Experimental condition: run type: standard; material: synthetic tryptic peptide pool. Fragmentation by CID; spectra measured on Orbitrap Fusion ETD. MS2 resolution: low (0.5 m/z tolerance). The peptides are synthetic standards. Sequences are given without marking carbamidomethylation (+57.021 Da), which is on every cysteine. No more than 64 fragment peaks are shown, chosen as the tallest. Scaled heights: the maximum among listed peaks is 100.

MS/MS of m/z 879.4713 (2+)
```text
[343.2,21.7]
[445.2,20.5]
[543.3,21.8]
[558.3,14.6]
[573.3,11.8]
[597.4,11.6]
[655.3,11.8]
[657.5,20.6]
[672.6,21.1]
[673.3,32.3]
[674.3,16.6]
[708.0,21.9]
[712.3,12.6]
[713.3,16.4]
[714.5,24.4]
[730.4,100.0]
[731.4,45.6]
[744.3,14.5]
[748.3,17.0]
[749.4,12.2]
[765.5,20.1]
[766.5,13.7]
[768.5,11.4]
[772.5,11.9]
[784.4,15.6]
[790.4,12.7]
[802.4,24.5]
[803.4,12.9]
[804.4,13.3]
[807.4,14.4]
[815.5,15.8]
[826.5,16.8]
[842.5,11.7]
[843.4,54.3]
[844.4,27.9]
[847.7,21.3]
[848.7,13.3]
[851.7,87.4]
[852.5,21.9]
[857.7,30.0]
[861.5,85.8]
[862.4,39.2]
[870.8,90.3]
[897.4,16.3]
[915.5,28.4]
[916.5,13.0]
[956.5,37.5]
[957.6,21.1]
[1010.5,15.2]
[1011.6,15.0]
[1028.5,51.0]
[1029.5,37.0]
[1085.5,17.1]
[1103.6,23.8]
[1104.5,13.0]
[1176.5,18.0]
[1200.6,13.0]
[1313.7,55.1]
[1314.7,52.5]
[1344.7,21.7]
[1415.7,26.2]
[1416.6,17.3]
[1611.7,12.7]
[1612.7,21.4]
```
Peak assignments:
y3: 343.2
y5: 558.3
y6: 673.3
y7: 730.4
y8: 843.4
y9: 956.5
y10: 1103.6
y12: 1313.7
y12^2+: 657.5
y14^2+: 765.5
b4: 445.2
b6: 655.3
b7: 802.4
b8: 915.5
b9: 1028.5
b10: 1085.5
b11: 1200.6
b13: 1415.7
b15: 1611.7
y7-H2O: 712.3
y7-NH3: 713.3
b7-H2O: 784.4
b8-H2O: 897.4
b9-H2O: 1010.5
p-H2O^2+: 870.8
y6 isotope: 674.3
y7 isotope: 731.4
b7 isotope: 803.4
y8 isotope: 844.4
b8 isotope: 916.5
y9 isotope: 957.6
b9 isotope: 1029.5
y10 isotope: 1104.5
y12 isotope: 1314.7
b13 isotope: 1416.6
Leading candidate: IDTDPLFLLGDSQPVK
Assignment confidence: almost certain
Calculated monoisotopic mass: 1756.9247 Da
Mass error: +1.9 ppm
Intensity explained: 61%
Measured neutral mass: 1756.928 Da
Order taken from the database: I1-D2, T3-D4, P5-L6, S12-Q13, P14-V15